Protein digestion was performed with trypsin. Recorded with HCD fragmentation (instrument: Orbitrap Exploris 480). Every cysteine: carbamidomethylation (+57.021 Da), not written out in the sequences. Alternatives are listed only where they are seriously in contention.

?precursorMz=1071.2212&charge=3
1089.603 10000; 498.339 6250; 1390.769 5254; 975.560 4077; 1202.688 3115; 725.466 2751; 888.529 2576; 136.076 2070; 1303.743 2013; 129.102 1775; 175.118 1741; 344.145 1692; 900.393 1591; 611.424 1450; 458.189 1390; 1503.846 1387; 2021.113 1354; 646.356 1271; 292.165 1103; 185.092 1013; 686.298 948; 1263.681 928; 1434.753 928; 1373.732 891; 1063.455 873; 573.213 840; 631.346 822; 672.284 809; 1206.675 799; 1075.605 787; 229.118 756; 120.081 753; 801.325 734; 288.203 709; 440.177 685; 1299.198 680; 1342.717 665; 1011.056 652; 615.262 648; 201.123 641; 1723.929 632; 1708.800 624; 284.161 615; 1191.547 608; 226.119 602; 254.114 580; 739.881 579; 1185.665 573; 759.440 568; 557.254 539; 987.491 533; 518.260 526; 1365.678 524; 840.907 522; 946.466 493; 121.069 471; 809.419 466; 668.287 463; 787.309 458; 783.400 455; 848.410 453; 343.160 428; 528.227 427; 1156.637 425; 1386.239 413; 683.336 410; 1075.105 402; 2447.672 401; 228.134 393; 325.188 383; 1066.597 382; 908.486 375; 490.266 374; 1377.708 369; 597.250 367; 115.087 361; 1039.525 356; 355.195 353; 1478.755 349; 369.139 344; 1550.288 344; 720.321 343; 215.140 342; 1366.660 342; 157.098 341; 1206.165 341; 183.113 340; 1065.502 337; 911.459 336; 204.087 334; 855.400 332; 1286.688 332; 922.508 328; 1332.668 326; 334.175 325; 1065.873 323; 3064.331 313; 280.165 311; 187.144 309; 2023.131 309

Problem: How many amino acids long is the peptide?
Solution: 29 residues.

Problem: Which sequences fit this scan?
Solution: LDDPSSADVYKPSLGYISTLNSYNLPILR
Reliability: near certain, 99%

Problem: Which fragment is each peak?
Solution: imm. Y (136.076); int PS-CO (157.098); y1 (175.118); int PS (185.092); int TL-CO (187.144); a2 (201.123); int TL (215.140); int LN (228.134); b2 (229.118); y2 (288.203); int YK (292.165); int NLP (325.188); int LGY (334.175); int PSSA (343.160); b3 (344.145); int PSLG (355.195); int PSSAD (458.189); y4 (498.339); int PSLGY (518.260); b5 (528.227); int PSSADV (557.254); b6-H2O (597.250); y5 (611.424); b6 (615.262); int PSLGYI (631.346); b7-H2O (668.287); b7 (686.298); y6 (725.466); b8 (801.325); y7 (888.529); b9 (900.393); y8 (975.560); y18++ (1011.056); b10 (1063.455); y19-NH3++ (1066.597); y19++ (1075.105); y19++ isotope (1075.605); y9 (1089.603); y20++ (1156.637); y10-NH3 (1185.665); b11 (1191.547); y10 (1202.688); y21++ (1206.165); y21++ isotope (1206.675); y22++ (1263.681); y23++ (1299.198); y11 (1303.743); y24++ (1342.717); y12-NH3 (1373.732); y25-NH3++ (1377.708); y25++ (1386.239); y12 (1390.769); y26++ (1434.753); y13 (1503.846); b16 (1708.800); y15 (1723.929); y18 (2021.113)

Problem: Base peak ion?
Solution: The peak at m/z 1089.603 is y9: the last 9 residues (NSYNLPILR), charge 1+.

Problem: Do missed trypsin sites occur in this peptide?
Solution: Zero missed sites.

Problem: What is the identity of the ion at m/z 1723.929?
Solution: Assignment for m/z 1723.929: y15, i.e. the last 15 residues (GYISTLNSYNLPILR), charge 1+.